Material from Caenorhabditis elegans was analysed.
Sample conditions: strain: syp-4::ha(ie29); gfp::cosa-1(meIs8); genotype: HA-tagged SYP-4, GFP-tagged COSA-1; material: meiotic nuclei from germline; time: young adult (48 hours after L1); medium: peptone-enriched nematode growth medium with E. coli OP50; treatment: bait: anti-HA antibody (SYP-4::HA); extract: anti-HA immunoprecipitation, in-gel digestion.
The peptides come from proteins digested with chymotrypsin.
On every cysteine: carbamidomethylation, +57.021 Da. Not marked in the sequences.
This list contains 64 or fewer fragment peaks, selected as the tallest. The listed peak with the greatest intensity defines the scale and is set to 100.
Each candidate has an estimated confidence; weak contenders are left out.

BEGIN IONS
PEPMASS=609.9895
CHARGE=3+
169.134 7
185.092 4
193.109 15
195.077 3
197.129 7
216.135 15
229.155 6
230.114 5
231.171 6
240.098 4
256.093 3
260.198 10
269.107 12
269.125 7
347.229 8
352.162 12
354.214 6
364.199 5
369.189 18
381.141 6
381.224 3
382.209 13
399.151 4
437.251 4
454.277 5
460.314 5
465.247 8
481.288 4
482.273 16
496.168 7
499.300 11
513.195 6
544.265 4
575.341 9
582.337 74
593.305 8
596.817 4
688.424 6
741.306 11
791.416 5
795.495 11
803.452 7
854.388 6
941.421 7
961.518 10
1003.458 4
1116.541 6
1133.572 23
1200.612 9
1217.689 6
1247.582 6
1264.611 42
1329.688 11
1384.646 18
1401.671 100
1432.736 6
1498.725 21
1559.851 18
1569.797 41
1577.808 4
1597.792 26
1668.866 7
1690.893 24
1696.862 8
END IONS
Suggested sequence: HMINDRLSRYDPVVL
Estimated probability: 0.99
Chemical formula: C80H130N24O23S; Monoisotopic mass: 1826.9461 Da; Precursor mass error: +0.3 ppm; Bond coverage: 6 of 14; Source protein: Sphingosine-1-phosphate lyase (spl-1, Q9Y194); Organism: Caenorhabditis elegans; Precursor neutral mass: 1826.947 Da
Annotation:
231.171	y2
1559.851	y13
1690.893	y14
269.107	b2
1401.671	b11
1498.725	b12
1597.792	b13
1696.862	b14
1384.646	b11-NH3
1569.797	a13
1668.866	a14